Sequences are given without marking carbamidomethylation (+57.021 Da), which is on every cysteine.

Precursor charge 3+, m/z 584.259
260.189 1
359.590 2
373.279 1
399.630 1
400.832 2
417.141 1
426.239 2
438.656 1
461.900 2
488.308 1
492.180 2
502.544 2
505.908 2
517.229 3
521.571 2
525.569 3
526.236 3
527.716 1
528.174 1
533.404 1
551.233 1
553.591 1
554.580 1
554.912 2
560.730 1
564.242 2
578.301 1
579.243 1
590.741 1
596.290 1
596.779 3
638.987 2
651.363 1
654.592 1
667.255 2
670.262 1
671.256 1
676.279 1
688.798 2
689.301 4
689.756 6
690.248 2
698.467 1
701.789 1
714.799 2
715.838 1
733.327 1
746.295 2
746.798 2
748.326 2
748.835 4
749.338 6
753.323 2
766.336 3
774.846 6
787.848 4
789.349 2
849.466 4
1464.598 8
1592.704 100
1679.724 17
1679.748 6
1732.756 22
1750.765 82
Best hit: ASPTSDFASPTYDLIK, carrying a calcium ion in place of two protons (+37.947 Da) at an undetermined site
Chance of being right: 40%
Other possibilities: other (60%)
Measured neutral mass: 1749.755 Da
Assigned peaks: 373.279 is y3, 488.308 is y4, 651.363 is y5, 688.798 is y12-H2O++, 689.301 is y12-NH3++, 748.326 is y13++, 748.835 is y13++ iso1, 749.338 is y13++ iso2, 787.848 is y14-H2O++, 849.466 is y7, 1592.704 is y14, 1679.748 is y15, 1750.765 is prec

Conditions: Protease for the digest: trypsin.